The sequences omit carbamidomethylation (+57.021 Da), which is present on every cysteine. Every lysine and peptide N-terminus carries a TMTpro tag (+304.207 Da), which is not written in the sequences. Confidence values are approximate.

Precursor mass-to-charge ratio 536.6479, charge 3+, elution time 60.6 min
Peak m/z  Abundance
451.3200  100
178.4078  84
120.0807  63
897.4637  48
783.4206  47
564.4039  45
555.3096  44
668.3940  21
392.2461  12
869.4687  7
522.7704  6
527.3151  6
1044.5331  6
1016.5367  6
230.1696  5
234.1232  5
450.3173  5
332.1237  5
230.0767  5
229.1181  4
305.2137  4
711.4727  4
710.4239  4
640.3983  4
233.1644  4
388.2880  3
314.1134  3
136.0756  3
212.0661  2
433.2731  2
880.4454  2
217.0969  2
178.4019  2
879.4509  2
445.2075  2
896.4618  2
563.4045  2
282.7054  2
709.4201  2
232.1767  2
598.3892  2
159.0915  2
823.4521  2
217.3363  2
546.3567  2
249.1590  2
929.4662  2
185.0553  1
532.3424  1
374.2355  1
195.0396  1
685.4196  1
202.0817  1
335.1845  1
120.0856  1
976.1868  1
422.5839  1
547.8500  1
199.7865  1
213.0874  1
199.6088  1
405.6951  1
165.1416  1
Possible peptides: {"SYLDNFIK": "99%"}
Monoisotopic mass: 1606.9216 Da
Mass error: +0.2 ppm
Matched intensity: 72%
From protein: Serine/threonine-protein kinase PAK 4 (PAK4, O96013)
Organism: Homo sapiens
Order not fixed by the main ion series: none
Annotated peaks:
immonium F	120.0807
immonium Y	136.0756
int(DN-CO)	202.0817
int(LD)	229.1181
int(DN)	230.0767
y2²⁺	282.7054
whole tag	305.2137
b1	392.2461
y1	451.3200
y6²⁺	527.3151
b2	555.3096
y2	564.4039
a3	640.3983
b3	668.3940
y3	711.4727
b4	783.4206
a5	869.4687
b5-H2O	879.4509
b5-NH3	880.4454
b5	897.4637
a6	1016.5367
b6	1044.5331

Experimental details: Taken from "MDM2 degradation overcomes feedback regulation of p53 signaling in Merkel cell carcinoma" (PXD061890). Source species: Homo sapiens. Proteins were subjected to digestion with trypsin. Measured on Orbitrap Fusion Lumos (HCD).